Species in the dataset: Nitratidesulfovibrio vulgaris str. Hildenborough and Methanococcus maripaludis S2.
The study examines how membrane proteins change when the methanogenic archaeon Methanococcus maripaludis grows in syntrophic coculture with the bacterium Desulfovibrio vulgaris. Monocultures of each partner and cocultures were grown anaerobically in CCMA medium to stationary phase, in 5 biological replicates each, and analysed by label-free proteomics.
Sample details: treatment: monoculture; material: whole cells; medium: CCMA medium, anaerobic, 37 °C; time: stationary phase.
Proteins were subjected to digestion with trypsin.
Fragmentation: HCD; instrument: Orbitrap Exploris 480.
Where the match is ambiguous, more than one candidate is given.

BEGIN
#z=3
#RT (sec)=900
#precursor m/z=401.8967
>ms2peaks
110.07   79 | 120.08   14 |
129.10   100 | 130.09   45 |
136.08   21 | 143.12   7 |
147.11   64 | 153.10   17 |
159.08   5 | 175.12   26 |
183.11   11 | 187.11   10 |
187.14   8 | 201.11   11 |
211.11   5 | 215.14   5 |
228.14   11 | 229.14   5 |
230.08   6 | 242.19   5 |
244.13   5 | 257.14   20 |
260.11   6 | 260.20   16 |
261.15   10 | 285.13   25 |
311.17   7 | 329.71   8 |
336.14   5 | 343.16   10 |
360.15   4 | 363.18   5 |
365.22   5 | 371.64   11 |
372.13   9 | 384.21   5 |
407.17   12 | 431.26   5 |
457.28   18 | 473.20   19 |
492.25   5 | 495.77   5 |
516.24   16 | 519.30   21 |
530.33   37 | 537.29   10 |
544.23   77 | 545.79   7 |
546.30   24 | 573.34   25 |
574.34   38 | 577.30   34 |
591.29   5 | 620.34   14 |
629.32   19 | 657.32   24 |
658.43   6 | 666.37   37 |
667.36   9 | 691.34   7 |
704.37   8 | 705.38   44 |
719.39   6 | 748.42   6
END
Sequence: LNDLKYPVNK, probability 0.99
Modifications: none; Monoisotopic mass: 1202.6659 Da; Explained intensity: 30%; Protein: Uncharacterized protein (MMP0262, Q6M0K8); Taxon: Methanococcus maripaludis; Precursor neutral mass: 1202.668 Da
Labelled peaks: y1-H2O at 129.10, y1-NH3 at 130.09, imm. Y at 136.08, y1 at 147.11, b2-NH3 at 211.11, b2 at 228.14, y4^2+ at 229.14, y2-NH3 at 244.13, y2 at 261.15, int PVN at 311.17, b3 at 343.16, y7^2+ at 431.26, y4 at 457.28, y9-NH3^2+ at 537.29, y9^2+ at 545.79, y5 at 620.34, y6 at 748.42
Probably mixed in: HFGMAIK (2+, m/z 402.22): y2 at 260.20, b2 at 285.13, y5 at 519.30, b5 at 544.23, b6 at 657.32, y6 at 666.37